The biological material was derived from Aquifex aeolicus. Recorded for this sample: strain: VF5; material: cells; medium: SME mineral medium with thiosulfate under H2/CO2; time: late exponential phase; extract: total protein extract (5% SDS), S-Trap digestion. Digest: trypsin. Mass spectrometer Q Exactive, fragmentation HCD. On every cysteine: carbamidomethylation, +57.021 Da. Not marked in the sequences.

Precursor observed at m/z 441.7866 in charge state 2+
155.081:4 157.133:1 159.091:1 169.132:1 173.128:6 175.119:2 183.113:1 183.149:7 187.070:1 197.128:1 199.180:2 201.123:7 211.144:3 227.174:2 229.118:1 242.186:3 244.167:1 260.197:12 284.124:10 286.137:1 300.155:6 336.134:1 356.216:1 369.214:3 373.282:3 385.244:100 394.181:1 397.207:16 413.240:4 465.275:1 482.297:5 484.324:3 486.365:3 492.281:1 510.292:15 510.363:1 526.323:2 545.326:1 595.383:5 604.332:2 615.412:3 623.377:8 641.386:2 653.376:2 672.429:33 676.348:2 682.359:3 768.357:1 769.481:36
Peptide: LPGELILK, confident, 99%
Modified residues: none
Formula: C42H75N9O11
Calculated mass: 881.5586 Da
Error: +0.0 ppm
Bond coverage: 6 of 7
Protein: Transcriptional regulator (TetR/AcrR family) (acrR2, O67927)
Position in protein: 126-133
Protein's organism: Aquifex aeolicus
Peak assignments: 155.081 int PG, 183.149 a2, 187.070 int GE, 199.180 int LI-CO, 211.144 b2, 227.174 int LI, 242.186 y2-H2O, 260.197 y2, 284.124 int PGE, 300.155 int GEL, 356.216 int ELI, 369.214 a4, 373.282 y3, 385.244 y7++, 397.207 b4, 413.240 int GELI, 482.297 a5, 486.365 y4, 492.281 b5-H2O, 510.292 b5, 595.383 a6, 615.412 y5, 623.377 b6, 672.429 y6, 769.481 y7